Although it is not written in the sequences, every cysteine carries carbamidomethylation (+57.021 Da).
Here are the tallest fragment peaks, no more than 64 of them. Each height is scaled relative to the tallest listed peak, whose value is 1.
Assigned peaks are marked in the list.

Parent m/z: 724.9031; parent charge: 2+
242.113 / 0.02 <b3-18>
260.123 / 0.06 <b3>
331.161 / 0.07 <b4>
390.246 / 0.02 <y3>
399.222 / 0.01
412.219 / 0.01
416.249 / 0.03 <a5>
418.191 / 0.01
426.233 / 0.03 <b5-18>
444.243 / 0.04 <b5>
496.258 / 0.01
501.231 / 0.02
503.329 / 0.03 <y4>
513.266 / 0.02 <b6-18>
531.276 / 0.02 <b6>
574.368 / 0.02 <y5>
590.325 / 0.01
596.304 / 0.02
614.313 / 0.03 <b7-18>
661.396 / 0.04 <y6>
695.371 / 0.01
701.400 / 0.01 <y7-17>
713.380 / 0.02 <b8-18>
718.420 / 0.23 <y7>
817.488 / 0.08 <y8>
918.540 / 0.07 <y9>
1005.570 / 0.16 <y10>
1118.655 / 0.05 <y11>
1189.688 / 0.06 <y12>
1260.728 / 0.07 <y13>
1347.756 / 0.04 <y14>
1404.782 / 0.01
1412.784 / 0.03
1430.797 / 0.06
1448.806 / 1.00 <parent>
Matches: {"TSAALSTVGSAISRK": 0.99}
Modified residues: none | Chemical formula: C60H109N19O22 | Error: -5.4 ppm | Matched intensity: 91% | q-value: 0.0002 | From protein: Tumor protein D54 (TPD52L2, O43399) | Protein positions: 140-154 | Organism: Homo sapiens | Neutral mass: 1447.792 Da | Residues the ladder does not order: S13-K15

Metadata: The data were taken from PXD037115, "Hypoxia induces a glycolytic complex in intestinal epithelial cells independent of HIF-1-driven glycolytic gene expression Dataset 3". Taxonomy: Homo sapiens. Sample details: strain: Caco-2; material: cells. For digestion, trypsin was used. The mass spectrometer used for acquisition was Q Exactive. Fragment peaks have been charge-reduced to 1+ wherever their charge could be determined.